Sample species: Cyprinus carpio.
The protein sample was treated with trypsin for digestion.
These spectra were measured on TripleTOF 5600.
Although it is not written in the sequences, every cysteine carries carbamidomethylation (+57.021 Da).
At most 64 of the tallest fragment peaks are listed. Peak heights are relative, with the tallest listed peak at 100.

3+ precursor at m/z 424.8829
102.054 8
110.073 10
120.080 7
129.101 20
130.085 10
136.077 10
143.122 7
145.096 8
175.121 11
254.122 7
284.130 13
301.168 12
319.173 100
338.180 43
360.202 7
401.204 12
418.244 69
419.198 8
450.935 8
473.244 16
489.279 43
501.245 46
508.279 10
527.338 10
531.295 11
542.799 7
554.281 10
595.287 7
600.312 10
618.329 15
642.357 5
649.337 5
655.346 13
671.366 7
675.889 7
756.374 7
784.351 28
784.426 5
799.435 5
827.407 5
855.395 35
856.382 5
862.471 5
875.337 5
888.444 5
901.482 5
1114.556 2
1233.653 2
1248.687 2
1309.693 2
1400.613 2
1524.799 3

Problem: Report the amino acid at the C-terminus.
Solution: Arginine, written R.

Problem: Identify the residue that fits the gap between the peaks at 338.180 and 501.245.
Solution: For a gap of 163.065, the match is tyrosine (Y), with residue mass 163.063.

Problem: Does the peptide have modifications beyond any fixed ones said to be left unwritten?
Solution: The answer is no.

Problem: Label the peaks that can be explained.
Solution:
y1	175.12
y3	319.17
y4	418.24
y5	489.28
y6	618.33
b3	338.18
b4	501.25
b7	784.35
b8	855.40
y3-18	301.17
y6-18	600.31
b8-18^2+	419.20
a7	756.37
a8	827.41
E immonium	102.05
H immonium	110.07
Y immonium	136.08

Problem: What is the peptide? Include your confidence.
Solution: SLHYPGEAVGSR 0.99

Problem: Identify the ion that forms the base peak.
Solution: The ion y3 gives the peak at m/z 319.173; it corresponds to the last 3 residues (GSR), charge 1+.

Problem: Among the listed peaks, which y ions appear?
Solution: y1, y3, y4, y5 and y6.

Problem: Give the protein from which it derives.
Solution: glutamine--fructose-6-phosphate transaminase (isomerizing) (A0A8C1Q8Z0), residues 191 to 202; the same sequence is also encoded elsewhere (other genes: 17).